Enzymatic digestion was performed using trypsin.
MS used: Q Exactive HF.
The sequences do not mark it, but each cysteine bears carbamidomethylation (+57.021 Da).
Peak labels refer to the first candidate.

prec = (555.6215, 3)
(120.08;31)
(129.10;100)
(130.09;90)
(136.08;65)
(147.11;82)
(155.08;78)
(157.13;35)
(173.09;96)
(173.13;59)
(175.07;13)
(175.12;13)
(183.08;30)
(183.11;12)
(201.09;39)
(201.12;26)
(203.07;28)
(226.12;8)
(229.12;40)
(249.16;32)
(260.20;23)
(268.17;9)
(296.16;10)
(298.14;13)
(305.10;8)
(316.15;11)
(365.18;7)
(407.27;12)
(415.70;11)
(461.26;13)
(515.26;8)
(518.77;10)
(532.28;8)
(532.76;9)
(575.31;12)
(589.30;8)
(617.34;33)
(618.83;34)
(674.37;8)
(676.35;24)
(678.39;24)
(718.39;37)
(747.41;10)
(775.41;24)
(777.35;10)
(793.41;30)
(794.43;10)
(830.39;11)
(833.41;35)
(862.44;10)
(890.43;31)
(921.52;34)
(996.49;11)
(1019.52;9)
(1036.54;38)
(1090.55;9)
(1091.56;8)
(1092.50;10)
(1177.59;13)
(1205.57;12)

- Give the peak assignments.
  147.11 is y1, 260.20 is y2, 407.27 is y3, 678.39 is y5, 793.41 is y6, 921.52 is y7, 461.26 is y7²⁺, 1036.54 is y8, 518.77 is y8²⁺, 575.31 is y9²⁺, 618.83 is y10²⁺, 676.35 is y11²⁺, 201.09 is b2, 129.10 is y1-H2O, 130.09 is y1-NH3, 775.41 is y6-H2O, 1019.52 is y8-NH3, 183.08 is b2-H2O, 296.16 is b3-H2O, 173.09 is a2, 173.13 is internal-SL-CO, 175.07 is internal-DS-CO, 183.11 is internal-SL-H2O, 201.12 is internal-SL, 203.07 is internal-DS, 229.12 is internal-LD, 298.14 is internal-LDS-H2O, 316.15 is internal-LDS, 515.26 is internal-DKDR, 532.28 is internal-RDFL, 120.08 is imm. F

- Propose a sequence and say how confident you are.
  {"EALDSLDKDRDFLK": "confident, 99%"}

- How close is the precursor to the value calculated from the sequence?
  Error +0.6 ppm vs. calculated m/z 555.6212.

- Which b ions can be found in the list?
  b2.